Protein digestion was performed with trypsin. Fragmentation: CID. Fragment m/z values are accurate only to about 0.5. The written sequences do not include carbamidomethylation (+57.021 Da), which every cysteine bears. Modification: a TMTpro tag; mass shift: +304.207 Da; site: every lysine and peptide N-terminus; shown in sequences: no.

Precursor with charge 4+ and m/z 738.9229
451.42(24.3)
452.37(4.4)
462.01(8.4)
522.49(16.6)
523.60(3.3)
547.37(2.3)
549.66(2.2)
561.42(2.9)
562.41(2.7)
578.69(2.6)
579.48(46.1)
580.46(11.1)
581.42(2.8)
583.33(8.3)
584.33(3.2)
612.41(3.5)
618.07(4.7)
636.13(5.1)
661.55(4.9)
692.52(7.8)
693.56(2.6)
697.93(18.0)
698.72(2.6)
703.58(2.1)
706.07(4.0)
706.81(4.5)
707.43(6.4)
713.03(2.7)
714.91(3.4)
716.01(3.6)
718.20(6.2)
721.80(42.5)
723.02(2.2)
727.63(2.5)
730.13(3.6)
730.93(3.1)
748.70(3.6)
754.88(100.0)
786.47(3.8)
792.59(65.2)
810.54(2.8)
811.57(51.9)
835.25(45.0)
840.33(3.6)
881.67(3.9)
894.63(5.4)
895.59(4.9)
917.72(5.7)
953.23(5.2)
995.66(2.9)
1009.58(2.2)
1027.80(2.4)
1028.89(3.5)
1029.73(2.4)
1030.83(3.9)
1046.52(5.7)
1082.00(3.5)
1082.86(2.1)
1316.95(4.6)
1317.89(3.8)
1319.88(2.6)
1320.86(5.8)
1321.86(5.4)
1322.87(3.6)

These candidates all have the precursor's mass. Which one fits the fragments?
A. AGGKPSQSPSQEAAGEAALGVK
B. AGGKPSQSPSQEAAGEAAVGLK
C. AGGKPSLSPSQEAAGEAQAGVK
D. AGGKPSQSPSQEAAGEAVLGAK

It's D: AGGKPSQSPSQEAAGEAVLGAK.

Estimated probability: 99%
Interpreted peaks:
m/z 451.42: y1 +K
m/z 522.49: y2 +A
m/z 579.48: y3 +G
m/z 692.52: y4 +L
m/z 1319.88: y11
m/z 462.01: b4(2+)
m/z 917.72: b13(2+)
m/z 953.23: b14(2+) +A
m/z 561.42: y3-H2O
m/z 452.37: y1 isotope
m/z 523.60: y2 isotope
m/z 580.46: y3 isotope
m/z 693.56: y4 isotope